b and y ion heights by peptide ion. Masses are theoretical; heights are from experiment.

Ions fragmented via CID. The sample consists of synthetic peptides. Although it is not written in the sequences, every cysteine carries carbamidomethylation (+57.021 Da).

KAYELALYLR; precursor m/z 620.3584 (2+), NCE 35
  175.119 [2] y1
  200.139 [5] b2
  288.203 [6] y2
  303.168 [1] b5^2+
  318.197 [1] y5^2+
  363.203 [6] b3
  395.229 [1] b7^2+
  439.261 [3] y7^2+
  451.266 [27] y3
  492.245 [10] b4
  520.792 [1] y8^2+
  533.303 [1] b9^2+
  556.311 [1] y9^2+
  564.350 [32] y4
  605.329 [19] b5
  635.388 [67] y5
  676.366 [12] b6
  748.472 [67] y6
  789.451 [17] b7
  877.514 [53] y7
  952.514 [10] b8
  1040.578 [94] y8
  1065.598 [9] b9
  1111.615 [100] y9

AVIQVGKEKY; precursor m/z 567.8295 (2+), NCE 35
  171.113 [9] b2
  182.081 [9] y1
  284.197 [16] b3
  310.176 [15] y2
  412.255 [23] b4
  413.245 [7] b8^2+
  426.235 [11] y7^2+
  439.219 [15] y3
  477.293 [59] b9^2+
  482.777 [100] y8^2+
  511.324 [47] b5
  532.311 [11] y9^2+
  568.345 [1] b6
  624.335 [58] y5
  696.440 [7] b7
  723.404 [49] y6
  825.483 [39] b8
  851.462 [23] y7
  953.578 [25] b9
  964.546 [20] y8
  1063.615 [1] y9

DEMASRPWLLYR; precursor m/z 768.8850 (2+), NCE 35
  245.077 [2] b2
  338.182 [1] y2
  376.117 [2] b3
  424.245 [1] y6^2+
  447.154 [2] b4
  451.266 [2] y3
  487.213 [1] b8^2+
  502.295 [1] y7^2+
  534.186 [1] b5
  543.755 [2] b9^2+
  545.811 [1] y8^2+
  564.350 [2] y4
  581.330 [1] y9^2+
  600.298 [1] b10^2+
  646.850 [35] y10^2+
  681.829 [1] b11^2+
  690.288 [7] b6
  711.372 [100] y11^2+
  750.430 [5] y5
  847.482 [23] y6
  973.420 [1] b8
  1086.504 [5] b9
  1090.616 [1] y8
  1161.653 [1] y9
  1199.588 [8] b10
  1292.693 [1] y10
  1362.651 [9] b11

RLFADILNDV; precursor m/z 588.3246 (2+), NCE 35
  233.113 [23] y2
  270.192 [4] b2
  302.166 [2] b5^2+
  347.156 [22] y3
  415.250 [12] b7^2+
  417.261 [9] b3
  460.240 [36] y4
  472.272 [13] b8^2+
  488.298 [11] b4
  529.785 [100] b9^2+
  573.324 [12] y5
  603.325 [17] b5
  688.351 [6] y6
  716.409 [64] b6
  759.388 [4] y7
  829.493 [65] b7
  906.457 [3] y8
  943.536 [44] b8
  1058.563 [12] b9

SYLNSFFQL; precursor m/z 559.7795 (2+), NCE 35
  251.103 [18] b2
  260.160 [38] y2
  364.187 [19] b3
  407.229 [100] y3
  478.230 [71] b4
  565.262 [14] b5
  641.329 [58] y5
  712.330 [81] b6
  755.372 [33] y6
  859.398 [38] b7
  868.456 [9] y7
  987.457 [92] b8
  1031.520 [1] y8

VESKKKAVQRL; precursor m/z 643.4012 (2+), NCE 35
  229.118 [2] b2
  288.203 [2] y2
  316.150 [4] b3
  357.735 [1] y6^2+
  416.262 [4] y3
  421.782 [4] y7^2+
  435.774 [1] b8^2+
  444.245 [4] b4
  485.830 [9] y8^2+
  515.330 [19] y4
  529.346 [100] y9^2+
  572.340 [8] b5
  577.854 [15] b10^2+
  586.367 [30] y5
  593.867 [4] y10^2+
  700.435 [4] b6
  714.462 [57] y6
  771.472 [2] b7
  842.557 [41] y7
  870.541 [3] b8
  998.599 [1] b9
  1057.684 [3] y9

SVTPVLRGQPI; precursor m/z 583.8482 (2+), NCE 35
  187.108 [4] b2
  229.155 [52] y2
  288.155 [17] b3
  342.214 [1] y6^2+
  357.213 [1] y3
  385.208 [1] b4
  391.748 [1] y7^2+
  405.745 [1] b8^2+
  414.235 [2] y4
  440.274 [97] y8^2+
  469.775 [3] b9^2+
  484.277 [3] b5
  490.798 [100] y9^2+
  518.301 [9] b10^2+
  540.332 [2] y10^2+
  570.336 [8] y5
  597.361 [2] b6
  683.420 [7] y6
  753.462 [11] b7
  782.488 [2] y7
  810.483 [2] b8
  879.541 [66] y8
  938.542 [94] b9
  980.589 [16] y9
  1035.595 [1] b10
  1079.657 [1] y10

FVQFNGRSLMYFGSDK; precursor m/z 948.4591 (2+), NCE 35
  349.172 [13] y3
  375.203 [10] b3
  406.193 [28] y4
  522.271 [3] b4
  524.244 [5] y9^2+
  525.280 [3] b9^2+
  553.262 [58] y5
  590.800 [8] b10^2+
  602.295 [4] y10^2+
  630.806 [4] y11^2+
  636.314 [5] b5
  672.332 [5] b11^2+
  687.827 [8] y12^2+
  693.336 [7] b6
  716.325 [74] y6
  745.866 [3] b12^2+
  761.361 [26] y13^2+
  774.377 [9] b13^2+
  817.893 [8] b14^2+
  825.391 [69] y14^2+
  847.365 [40] y7
  849.437 [18] b7
  874.925 [22] y15^2+
  875.406 [30] b15^2+
  936.469 [18] b8
  960.450 [9] y8
  1047.482 [16] y9
  1049.553 [33] b9
  1180.593 [100] b10
  1203.583 [6] y10
  1260.604 [22] y11
  1343.656 [97] b11
  1374.647 [22] y12
  1490.725 [63] b12
  1521.715 [20] y13
  1547.746 [14] b13
  1634.778 [20] b14
  1649.774 [4] y14
  1748.842 [4] y15
  1749.805 [37] b15

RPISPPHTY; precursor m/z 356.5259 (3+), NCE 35
  182.081 [11] y1
  184.126 [1] b3^2+
  210.598 [1] y3^2+
  227.642 [24] b4^2+
  254.161 [47] b2
  259.124 [1] y4^2+
  283.129 [2] y2
  307.650 [100] y5^2+
  324.695 [1] b6^2+
  351.166 [26] y6^2+
  367.245 [32] b3
  393.224 [2] b7^2+
  407.708 [67] y7^2+
  420.188 [2] y3
  443.748 [4] b8^2+
  454.277 [55] b4
  456.235 [1] y8^2+
  517.241 [38] y4
  614.293 [66] y5
  701.325 [3] y6